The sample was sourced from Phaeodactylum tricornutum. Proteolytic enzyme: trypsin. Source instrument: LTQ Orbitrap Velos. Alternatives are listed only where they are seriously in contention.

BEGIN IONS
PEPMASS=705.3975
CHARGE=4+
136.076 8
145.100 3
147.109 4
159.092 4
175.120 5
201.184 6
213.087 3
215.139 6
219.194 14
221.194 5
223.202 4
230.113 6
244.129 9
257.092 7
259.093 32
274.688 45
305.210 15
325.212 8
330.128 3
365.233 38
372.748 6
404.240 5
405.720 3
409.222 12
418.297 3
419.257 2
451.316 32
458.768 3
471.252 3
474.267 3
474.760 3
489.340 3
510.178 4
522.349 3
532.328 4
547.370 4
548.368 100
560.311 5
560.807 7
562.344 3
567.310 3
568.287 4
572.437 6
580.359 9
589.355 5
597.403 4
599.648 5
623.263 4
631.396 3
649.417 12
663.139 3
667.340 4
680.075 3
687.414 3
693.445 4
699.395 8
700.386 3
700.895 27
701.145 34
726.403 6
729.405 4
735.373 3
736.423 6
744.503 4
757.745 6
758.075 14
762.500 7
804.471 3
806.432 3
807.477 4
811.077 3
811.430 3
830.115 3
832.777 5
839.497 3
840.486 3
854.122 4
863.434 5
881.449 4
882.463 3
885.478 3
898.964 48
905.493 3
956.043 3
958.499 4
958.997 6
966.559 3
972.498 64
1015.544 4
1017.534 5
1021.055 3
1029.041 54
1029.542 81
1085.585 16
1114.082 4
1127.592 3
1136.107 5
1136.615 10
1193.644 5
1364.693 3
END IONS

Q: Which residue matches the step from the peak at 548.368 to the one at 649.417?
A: The match is threonine (T): gap 101.049, residue mass 101.048.

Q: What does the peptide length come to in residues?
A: A total of 20 residues.

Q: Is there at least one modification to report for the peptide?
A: Yes. Present: an iTRAQ 8-plex tag on the N-terminus and an iTRAQ 8-plex tag on K20.

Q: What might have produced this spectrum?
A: [iTRAQ8plex]-NLGFATGLDFRDNAFLLTPK[iTRAQ8plex]
Conf.: 99%

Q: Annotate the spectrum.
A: 548.368 = y2, 1029.542 = b16++ 13C, 972.498 = b15++, 1029.041 = b16++, 898.964 = b14++, 274.688 = y2++, 701.145 = precursor-NH3++++, 451.316 = y1, 700.895 = precursor-H2O++++, 1085.585 = b17++, 305.210 = whole tag, 649.417 = y3, 1136.615 = b18++ 13C, 325.212 = y3++, 762.500 = y4, 372.748 = y4-H2O++, 215.139 = internal LT, 230.113 = internal ATG, 736.423 = b4, 1193.644 = b9, 589.355 = b3, 863.434 = b13++, 1136.107 = b18++, 807.477 = b5, 744.503 = y4-H2O, 806.432 = b12++, 804.471 = y11-H2O++, 1127.592 = b18-NH3++, 956.043 = y14++, 631.396 = y3-H2O, 419.257 = b1

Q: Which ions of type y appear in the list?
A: y1, y2, y3, y4 and y14.